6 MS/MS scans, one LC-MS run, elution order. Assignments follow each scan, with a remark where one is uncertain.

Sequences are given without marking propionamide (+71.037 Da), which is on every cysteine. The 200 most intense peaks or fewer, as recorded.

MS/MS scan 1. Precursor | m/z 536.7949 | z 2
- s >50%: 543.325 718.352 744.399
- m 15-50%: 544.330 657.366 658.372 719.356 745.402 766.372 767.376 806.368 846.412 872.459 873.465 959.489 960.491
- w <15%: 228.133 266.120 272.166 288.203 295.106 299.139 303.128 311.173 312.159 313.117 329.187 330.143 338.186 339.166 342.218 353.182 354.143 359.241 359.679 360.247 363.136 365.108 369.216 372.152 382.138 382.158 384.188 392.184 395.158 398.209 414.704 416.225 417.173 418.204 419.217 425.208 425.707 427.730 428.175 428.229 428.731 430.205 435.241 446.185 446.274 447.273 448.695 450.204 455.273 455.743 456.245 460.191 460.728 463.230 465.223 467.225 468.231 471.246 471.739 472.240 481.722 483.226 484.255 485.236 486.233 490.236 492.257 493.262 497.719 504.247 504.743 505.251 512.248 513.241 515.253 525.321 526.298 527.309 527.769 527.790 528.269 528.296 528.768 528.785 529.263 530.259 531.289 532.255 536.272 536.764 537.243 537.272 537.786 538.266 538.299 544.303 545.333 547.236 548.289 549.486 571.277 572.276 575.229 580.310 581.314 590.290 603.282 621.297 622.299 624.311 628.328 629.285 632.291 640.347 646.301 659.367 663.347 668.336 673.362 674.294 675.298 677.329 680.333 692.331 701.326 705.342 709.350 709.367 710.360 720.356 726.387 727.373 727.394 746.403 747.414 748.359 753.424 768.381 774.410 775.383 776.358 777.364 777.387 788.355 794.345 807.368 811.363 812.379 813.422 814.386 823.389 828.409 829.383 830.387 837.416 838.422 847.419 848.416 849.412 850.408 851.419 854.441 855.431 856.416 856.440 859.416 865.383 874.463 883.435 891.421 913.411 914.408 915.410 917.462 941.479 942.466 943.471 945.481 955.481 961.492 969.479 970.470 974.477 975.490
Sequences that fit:
#1 LSQSNPSALR, probability 99%
Matched peaks:
y2	288.20
y3	359.24
y4	446.27
y5	543.33
y5++	272.17
y6	657.37
y7	744.40
y8	872.46
y9	959.49
b3	329.19
b5	530.26
y3-NH3	342.22
y5-H2O	525.32
y5-NH3	526.30
y6-NH3	640.35
y7-H2O	726.39
y7-NH3	727.37
y8-H2O	854.44
y8-NH3	855.43
y8-H2O++	427.73
y9-H2O	941.48
y9-NH3	942.47
y9-H2O++	471.25
y9-NH3++	471.74
b3-H2O	311.17
b3-NH3	312.16
b4-H2O	398.21
b5-H2O	512.25
precursor-H2O++	527.79
int(SQS)	303.13
int(QSN)	330.14
int(PSAL)	369.22
int(SQSN)	417.17
y8-H2O++ iso1	428.23
y4 iso1	447.27
y9-NH3++ iso1	472.24
precursor-H2O++ iso1	528.30
y5 iso1	544.33
y5 iso2	545.33
y6 iso1	658.37
y7-H2O iso1	727.39
y7 iso1	745.40
y7 iso2	746.40
y8-NH3 iso1	856.44
y8 iso1	873.47
y8 iso2	874.46
y9-NH3 iso1	943.47
y9 iso1	960.49
y9 iso2	961.49

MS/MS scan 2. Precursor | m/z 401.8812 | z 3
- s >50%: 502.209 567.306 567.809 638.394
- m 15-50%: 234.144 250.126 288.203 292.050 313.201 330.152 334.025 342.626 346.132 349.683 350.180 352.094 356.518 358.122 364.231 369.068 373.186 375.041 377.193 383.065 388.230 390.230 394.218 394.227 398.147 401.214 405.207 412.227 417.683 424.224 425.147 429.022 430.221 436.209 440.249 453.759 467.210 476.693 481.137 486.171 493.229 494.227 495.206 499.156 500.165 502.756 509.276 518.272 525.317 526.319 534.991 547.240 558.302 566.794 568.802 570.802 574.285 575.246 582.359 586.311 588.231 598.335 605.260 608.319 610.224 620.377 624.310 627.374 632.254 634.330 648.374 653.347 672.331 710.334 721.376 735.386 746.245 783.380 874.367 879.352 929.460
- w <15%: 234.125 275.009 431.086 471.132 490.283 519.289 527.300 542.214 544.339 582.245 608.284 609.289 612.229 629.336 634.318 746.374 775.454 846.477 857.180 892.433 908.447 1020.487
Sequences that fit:
#1 APEMHLIHAGK, probability 90%
Matched peaks:
y4	412.23
y5	525.32
y6	638.39
y7	775.45
y7++	388.23
y9++	518.27
y10++	566.79
b8	929.46
y4-H2O	394.22

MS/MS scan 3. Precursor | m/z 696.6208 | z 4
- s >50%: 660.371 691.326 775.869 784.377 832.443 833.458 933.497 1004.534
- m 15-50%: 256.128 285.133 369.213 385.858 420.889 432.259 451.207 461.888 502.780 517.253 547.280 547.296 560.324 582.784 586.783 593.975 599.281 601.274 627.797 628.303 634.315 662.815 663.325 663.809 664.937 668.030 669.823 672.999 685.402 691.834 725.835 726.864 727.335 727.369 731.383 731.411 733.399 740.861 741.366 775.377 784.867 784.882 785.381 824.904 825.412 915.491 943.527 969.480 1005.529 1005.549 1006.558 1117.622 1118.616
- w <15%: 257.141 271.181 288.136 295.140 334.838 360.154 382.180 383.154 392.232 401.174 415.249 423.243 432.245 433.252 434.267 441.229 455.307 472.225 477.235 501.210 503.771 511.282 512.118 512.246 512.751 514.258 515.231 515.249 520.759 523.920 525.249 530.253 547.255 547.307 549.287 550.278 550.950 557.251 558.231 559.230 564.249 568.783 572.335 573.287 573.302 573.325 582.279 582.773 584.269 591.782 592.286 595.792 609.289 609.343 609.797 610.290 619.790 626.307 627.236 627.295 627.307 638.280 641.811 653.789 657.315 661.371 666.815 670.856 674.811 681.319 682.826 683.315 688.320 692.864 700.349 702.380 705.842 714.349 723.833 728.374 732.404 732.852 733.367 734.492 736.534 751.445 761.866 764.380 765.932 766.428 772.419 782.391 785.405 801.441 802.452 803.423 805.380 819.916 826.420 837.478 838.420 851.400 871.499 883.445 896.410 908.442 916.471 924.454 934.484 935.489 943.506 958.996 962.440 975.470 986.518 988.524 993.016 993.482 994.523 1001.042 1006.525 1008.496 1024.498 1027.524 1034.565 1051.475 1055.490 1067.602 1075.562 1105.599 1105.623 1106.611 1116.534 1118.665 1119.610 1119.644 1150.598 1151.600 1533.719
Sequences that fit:
#1 HFNTGPKPN(+0.98)STAAGVSVIATTALDKER, probability 90%
Matched peaks:
y3	432.26
y4	547.28
y5	660.37
y6	731.41
y7	832.44
y8	933.50
y9	1004.53
y9++	502.78
y10	1117.62
y15++	765.93
y16++	801.44
y20+++	668.03
b2	285.13
b5	557.25
b7	782.39
b11++	591.78
b12++	627.30
b13++	662.82
b14++	691.33
b15++	740.86
b16++	784.38
b18+++	593.98
y4-NH3	530.25
y8-H2O	915.49
y8-NH3	916.47
y9-H2O	986.52
y20-NH3++	993.02
y22-NH3++	1105.60
b7-H2O	764.38
b11-H2O++	582.78
b14-NH3++	682.83
b16-H2O++	775.38
b16-NH3++	775.87
b17-H2O++	824.90
b17-NH3++	825.41
a2	257.14
int(TGP)	256.13
b11++ iso1	592.29
y5 iso1	661.37
b15++ iso1	741.37
y15++ iso1	766.43
b16++ iso1	784.88
b16++ iso2	785.38
y9 iso1	1005.53
y9 iso2	1006.53
y10 iso1	1118.62
y10 iso2	1119.61

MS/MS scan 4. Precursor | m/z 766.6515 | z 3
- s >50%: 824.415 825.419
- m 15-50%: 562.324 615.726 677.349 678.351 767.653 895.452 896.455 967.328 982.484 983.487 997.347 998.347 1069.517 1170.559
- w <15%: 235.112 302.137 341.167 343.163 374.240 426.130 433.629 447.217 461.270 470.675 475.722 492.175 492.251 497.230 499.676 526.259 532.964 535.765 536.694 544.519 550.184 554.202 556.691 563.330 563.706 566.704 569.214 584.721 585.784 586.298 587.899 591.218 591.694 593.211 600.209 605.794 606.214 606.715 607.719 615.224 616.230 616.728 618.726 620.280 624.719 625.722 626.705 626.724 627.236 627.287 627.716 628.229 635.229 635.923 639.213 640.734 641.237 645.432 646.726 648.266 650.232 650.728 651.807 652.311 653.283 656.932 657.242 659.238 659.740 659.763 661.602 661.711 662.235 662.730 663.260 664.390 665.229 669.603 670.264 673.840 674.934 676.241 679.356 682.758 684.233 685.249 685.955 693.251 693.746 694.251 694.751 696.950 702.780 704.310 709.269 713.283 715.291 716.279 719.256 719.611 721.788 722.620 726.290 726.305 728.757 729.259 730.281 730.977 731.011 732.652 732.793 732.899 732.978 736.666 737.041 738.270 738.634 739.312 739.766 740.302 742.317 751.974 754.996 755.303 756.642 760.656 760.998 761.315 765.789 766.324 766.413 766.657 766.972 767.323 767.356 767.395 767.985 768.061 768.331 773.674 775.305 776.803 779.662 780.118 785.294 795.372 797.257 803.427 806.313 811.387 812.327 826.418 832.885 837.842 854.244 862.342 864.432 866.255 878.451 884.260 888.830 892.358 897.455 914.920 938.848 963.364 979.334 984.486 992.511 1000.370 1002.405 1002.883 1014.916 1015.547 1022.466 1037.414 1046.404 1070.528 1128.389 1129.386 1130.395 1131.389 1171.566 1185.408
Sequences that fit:
#1 DLNSQADSLMTSSAFDTSQVK + an iron(III) ion in place of three protons (+52.911 Da) (site open), probability 90%
Matched peaks:
y3	374.24
y4	461.27
y5	562.32
y6	677.35
y7	824.42
y8	895.45
y9	982.48
y10	1069.52
y11	1170.56
y11++	585.78
b3	343.16
b8	884.26
b9	997.35
b10	1128.39
y10-H2O++	526.26
y16-NH3++	862.34
b8-H2O	866.26
b9-H2O	979.33
precursor-H2O+++	760.66
precursor+++	766.66
y5 iso1	563.33
y6 iso1	678.35
y6 iso2	679.36
y7 iso1	825.42
y7 iso2	826.42
y8 iso1	896.46
y8 iso2	897.46
y9 iso1	983.49
y9 iso2	984.49
b9 iso1	998.35
y10 iso1	1070.53
y11 iso1	1171.57

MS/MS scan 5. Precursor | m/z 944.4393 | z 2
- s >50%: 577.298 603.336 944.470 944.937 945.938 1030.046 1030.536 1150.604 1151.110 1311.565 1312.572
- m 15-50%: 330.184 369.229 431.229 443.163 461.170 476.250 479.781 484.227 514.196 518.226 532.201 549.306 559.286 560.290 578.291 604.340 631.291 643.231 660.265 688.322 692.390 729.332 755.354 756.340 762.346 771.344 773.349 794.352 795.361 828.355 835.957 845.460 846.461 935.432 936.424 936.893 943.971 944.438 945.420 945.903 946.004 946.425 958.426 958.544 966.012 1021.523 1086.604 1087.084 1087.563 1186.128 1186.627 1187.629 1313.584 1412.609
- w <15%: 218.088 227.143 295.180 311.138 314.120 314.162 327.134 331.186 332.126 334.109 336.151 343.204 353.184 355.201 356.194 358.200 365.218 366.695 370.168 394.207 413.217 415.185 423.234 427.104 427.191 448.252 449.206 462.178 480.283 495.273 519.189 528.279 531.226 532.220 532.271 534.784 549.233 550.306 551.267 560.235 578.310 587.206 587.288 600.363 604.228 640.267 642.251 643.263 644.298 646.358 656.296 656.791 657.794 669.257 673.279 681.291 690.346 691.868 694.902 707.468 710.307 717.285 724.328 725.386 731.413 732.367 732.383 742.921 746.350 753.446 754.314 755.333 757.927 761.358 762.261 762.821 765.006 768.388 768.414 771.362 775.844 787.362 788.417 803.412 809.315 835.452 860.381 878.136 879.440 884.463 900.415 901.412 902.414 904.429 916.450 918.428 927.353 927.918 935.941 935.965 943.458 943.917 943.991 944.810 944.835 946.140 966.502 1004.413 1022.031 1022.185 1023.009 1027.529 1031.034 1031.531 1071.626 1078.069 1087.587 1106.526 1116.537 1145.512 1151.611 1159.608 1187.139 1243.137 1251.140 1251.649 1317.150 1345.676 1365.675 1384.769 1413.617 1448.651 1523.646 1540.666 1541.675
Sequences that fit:
#1 FSIQTPEQYYFCYK, probability 80%
#2 anything else, probability 20%
Matched peaks:
y3	484.23
y4	631.29
y5	794.35
y9	1311.57
y9++	656.30
y10	1412.61
y11	1540.67
b4	476.25
b5	577.30
y11-NH3	1523.65
b3-H2O	330.18
b5-H2O	559.29
a4	448.25
a5	549.31
precursor-H2O++	935.43
precursor++	944.44
int(PEQY)	518.23
int(PEQYY)	681.29
int(PEQYYF)	828.36
b3-H2O iso1	331.19
a5 iso1	550.31
b5-H2O iso1	560.29
y5 iso1	795.36
precursor-H2O++ iso1	935.94
y9 iso1	1312.57
y9 iso2	1313.58
y10 iso1	1413.62
y11 iso1	1541.68

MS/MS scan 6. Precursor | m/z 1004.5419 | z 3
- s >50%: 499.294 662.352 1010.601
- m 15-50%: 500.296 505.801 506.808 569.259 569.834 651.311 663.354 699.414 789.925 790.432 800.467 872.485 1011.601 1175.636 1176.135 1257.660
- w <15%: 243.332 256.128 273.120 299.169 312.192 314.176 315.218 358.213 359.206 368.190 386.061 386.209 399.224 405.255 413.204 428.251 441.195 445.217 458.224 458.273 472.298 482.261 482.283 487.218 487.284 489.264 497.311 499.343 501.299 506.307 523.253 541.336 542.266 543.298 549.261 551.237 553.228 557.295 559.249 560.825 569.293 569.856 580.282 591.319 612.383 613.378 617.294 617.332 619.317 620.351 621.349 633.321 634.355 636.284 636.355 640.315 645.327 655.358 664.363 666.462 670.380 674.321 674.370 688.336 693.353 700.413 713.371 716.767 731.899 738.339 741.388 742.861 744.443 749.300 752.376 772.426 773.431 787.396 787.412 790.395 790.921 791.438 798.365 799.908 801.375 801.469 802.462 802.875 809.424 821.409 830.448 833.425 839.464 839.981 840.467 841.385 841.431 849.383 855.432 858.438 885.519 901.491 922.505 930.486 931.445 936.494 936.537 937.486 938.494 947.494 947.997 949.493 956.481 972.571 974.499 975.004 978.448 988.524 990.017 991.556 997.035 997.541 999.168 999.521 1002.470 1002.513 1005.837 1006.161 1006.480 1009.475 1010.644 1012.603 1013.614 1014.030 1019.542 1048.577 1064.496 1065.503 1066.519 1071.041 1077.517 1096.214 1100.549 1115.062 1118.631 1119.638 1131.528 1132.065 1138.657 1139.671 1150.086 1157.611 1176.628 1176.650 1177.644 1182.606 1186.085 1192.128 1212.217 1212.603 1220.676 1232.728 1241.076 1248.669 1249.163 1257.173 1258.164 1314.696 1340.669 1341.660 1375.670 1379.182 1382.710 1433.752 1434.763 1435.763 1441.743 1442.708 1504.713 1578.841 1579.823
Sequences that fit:
#1 ASNLIYPIFVTDVPDDIQPITSLPGVAR, probability 90%
Matched peaks:
y6	612.38
y7	699.41
y8	800.47
y10	1010.60
y10++	505.80
y11	1138.66
y11++	569.83
y14++	741.39
y15	1578.84
y15++	789.93
y16++	839.46
y18++	947.49
y19++	997.04
y22++	1175.64
y23++	1257.17
b3	273.12
b4	386.21
b5	499.29
b6	662.35
b8	872.49
b9	1019.54
b10	1118.63
b13	1433.75
y11-H2O++	560.83
y16-H2O++	830.45
y18-H2O++	938.49
y19-NH3++	988.52
y23-NH3++	1248.67
b4-H2O	368.19
b5-NH3	482.26
b6-NH3	645.33
b9-NH3	1002.51
a6	634.36
a9	991.56
int(PIT)	312.19
int(PIF)	358.21
int(PITS)	399.22
int(TDVP)	413.20
int(SNLI)	428.25
int(PDDI)	441.20
int(PDDIQ)	569.26
b5 iso1	500.30
b5 iso2	501.30
y10++ iso1	506.31
b6 iso1	663.35
b6 iso2	664.36
y7 iso1	700.41
y15++ iso1	790.43
y8 iso1	801.47
y18++ iso1	948.00
y19++ iso1	997.54
y10 iso1	1011.60
y10 iso2	1012.60
y10 iso3	1013.61
b10 iso1	1119.64
y22++ iso1	1176.14
y22++ iso2	1176.63
y23-NH3++ iso1	1249.16
b13 iso1	1434.76
b13 iso2	1435.76

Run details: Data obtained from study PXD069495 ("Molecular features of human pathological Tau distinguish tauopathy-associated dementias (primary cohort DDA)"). Material from Homo sapiens was analysed. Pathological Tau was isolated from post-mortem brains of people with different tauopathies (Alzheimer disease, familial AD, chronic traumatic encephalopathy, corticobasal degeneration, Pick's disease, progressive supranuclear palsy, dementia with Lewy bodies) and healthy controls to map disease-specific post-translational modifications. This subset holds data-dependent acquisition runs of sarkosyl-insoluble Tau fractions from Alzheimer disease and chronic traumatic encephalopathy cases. Recorded for this sample: material: cerebral cortex; clinical group: chronic traumatic encephalopathy; extract: sarkosyl-insoluble fraction. The proteins were cleaved with trypsin. What were the spectra measured on? timsTOF Pro.